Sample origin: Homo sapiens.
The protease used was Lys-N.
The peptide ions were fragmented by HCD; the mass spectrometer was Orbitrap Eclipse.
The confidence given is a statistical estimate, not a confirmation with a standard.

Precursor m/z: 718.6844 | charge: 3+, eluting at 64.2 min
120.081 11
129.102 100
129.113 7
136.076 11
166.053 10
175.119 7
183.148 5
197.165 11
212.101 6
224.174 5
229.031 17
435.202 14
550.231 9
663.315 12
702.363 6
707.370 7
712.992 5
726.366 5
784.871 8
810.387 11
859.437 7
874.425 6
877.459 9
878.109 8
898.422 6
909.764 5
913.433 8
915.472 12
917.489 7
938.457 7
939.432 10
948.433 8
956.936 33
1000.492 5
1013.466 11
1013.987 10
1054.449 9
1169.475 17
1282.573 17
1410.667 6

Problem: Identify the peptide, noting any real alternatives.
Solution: KISGAEGTKLDDEFLDMER (firm)

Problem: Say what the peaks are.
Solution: y1 +R = 175.119, y3 +ME = 435.202, y4 +D = 550.231, y5 +L = 663.315, y6 +F = 810.387, y7 +E = 939.432, y8 +D = 1054.449, y9 +D = 1169.475, y10 +L = 1282.573, y11 +K = 1410.667, y13²⁺ +GT = 784.871, y16²⁺ +GAE = 913.433, y17²⁺ +S = 956.936, y18²⁺ +I = 1013.466, y17-NH3²⁺ = 948.433, b2-H2O = 224.174, b8-H2O = 726.366, immonium F = 120.081, immonium R = 129.113

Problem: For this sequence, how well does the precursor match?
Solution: The m/z calculates to 718.6843, so the error is +0.1 ppm.

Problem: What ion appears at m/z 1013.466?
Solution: The peak at m/z 1013.466 is y18²⁺: the last 18 residues (ISGAEGTKLDDEFLDMER), charge 2+.

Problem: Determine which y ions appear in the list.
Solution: y1, y3, y4, y5, y6, y7, y8, y9, y10, y11, y13, y16, y17 and y18.

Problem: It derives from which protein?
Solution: Endophilin-A3 (SH3GL3, Q99963), residues 20 to 38.